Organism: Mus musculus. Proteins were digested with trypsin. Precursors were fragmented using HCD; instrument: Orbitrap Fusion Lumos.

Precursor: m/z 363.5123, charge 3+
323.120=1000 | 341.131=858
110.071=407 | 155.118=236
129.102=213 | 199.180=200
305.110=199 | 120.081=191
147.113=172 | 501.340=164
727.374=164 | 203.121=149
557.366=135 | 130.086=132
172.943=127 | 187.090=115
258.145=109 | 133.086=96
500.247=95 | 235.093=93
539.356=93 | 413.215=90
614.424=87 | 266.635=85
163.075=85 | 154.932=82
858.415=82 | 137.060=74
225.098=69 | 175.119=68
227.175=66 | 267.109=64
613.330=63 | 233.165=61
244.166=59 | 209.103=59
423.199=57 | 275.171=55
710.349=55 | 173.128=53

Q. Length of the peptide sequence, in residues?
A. A total of 9 residues.

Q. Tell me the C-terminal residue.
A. K = lysine.

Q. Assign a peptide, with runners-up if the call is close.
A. VMMNLSHEK, 99%

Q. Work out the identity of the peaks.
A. 110.07 H immonium; 129.10 y1-18; 130.09 y1-17; 147.11 y1; 203.12 a2; 258.15 y2-18; 413.22 y3; 500.25 y4; 613.33 y5; 710.35 y6-17; 727.37 y6; 858.42 y7

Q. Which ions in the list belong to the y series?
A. y1, y3, y4, y5, y6 and y7.

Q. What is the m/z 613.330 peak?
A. m/z 613.330 is assigned as y5, that is, the last 5 residues (LSHEK), charge 1+.

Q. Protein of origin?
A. Tyrosine-protein kinase BTK (Btk, P35991), residues 448 to 456.

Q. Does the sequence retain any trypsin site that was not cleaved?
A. No missed sites.